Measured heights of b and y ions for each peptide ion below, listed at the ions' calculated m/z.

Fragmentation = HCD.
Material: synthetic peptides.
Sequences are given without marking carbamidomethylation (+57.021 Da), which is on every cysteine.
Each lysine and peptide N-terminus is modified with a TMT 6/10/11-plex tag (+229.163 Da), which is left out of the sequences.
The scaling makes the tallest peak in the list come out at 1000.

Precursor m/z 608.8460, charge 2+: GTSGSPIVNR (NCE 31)
	175.119 ... 477 y1
	287.192 ... 91 b1
	289.162 ... 45 y2
	388.239 ... 114 b2
	475.271 ... 45 b3
	532.293 ... 91 b4
	598.367 ... 136 y5
	619.325 ... 591 b5
	685.399 ... 45 y6
	742.421 ... 114 y7
	829.462 ... 1000 b7
	928.530 ... 455 b8
	930.500 ... 159 y9
	1042.573 ... 432 b9

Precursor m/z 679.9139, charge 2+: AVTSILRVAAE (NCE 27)
	148.060 ... 100 y1
	219.098 ... 110 y2
	290.135 ... 60 y3
	301.207 ... 490 b1
	389.203 ... 30 y4
	400.276 ... 400 b2
	485.816 ... 410 b7^2+
	501.323 ... 140 b3
	535.350 ... 170 b8^2+
	545.304 ... 70 y5
	570.869 ... 410 b9^2+
	588.355 ... 100 b4
	606.387 ... 1000 b10^2+
	658.388 ... 410 y6
	701.440 ... 350 b5
	771.472 ... 50 y7
	814.524 ... 130 b6
	858.504 ... 180 y8
	959.552 ... 480 y9
	1058.620 ... 420 y10

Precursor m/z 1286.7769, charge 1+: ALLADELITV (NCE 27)
	301.207 ... 40 b1
	414.291 ... 100 b2
	527.375 ... 190 b3
	598.413 ... 170 b4
	713.440 ... 370 b5
	842.482 ... 410 b6
	955.566 ... 780 b7
	1068.650 ... 1000 b8
	1169.698 ... 310 b9

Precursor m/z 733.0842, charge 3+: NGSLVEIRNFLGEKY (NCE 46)
	182.081 ... 40 y1
	344.213 ... 420 b1
	401.235 ... 220 b2
	488.267 ... 860 b3
	539.339 ... 280 y2
	549.827 ... 50 b8^2+
	601.351 ... 1000 b4
	606.849 ... 20 b9^2+
	668.382 ... 80 y3
	680.383 ... 20 b10^2+
	684.896 ... 70 y9^2+
	700.419 ... 560 b5
	725.403 ... 380 y4
	829.462 ... 570 b6
	829.957 ... 20 b13^2+
	838.487 ... 150 y5
	942.546 ... 80 b7
	985.556 ... 50 y6
	1099.599 ... 40 y7

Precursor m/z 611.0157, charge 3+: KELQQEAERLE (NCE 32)
	148.060 ... 93 y1
	261.145 ... 155 y2
	294.218 ... 144 b1^2+
	358.739 ... 814 b2^2+
	415.281 ... 536 b3^2+
	417.246 ... 268 y3
	479.310 ... 629 b4^2+
	543.340 ... 484 b5^2+
	546.288 ... 52 y4
	587.428 ... 52 b1
	607.861 ... 1000 b6^2+
	617.325 ... 371 y5
	643.379 ... 464 b7^2+
	707.901 ... 453 b8^2+
	746.368 ... 216 y6
	874.427 ... 237 y7
	957.613 ... 41 b4
	1002.485 ... 165 y8
	1115.569 ... 93 y9
	1244.612 ... 52 y10

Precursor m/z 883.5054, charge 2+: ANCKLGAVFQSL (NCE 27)
	219.134 ... 10 y2
	301.207 ... 50 b1
	347.193 ... 40 y3
	415.250 ... 20 b2
	494.261 ... 40 y4
	551.826 ... 30 b6^2+
	575.281 ... 10 b3
	587.344 ... 160 b7^2+
	593.329 ... 10 y5
	636.879 ... 480 b8^2+
	710.413 ... 410 b9^2+
	721.388 ... 20 y7
	774.442 ... 1000 b10^2+
	817.958 ... 570 b11^2+
	834.472 ... 10 y8
	932.539 ... 30 b4
	1045.623 ... 50 b5
	1173.681 ... 40 b7
	1272.750 ... 60 b8
	1419.818 ... 30 b9
	1465.803 ... 20 y11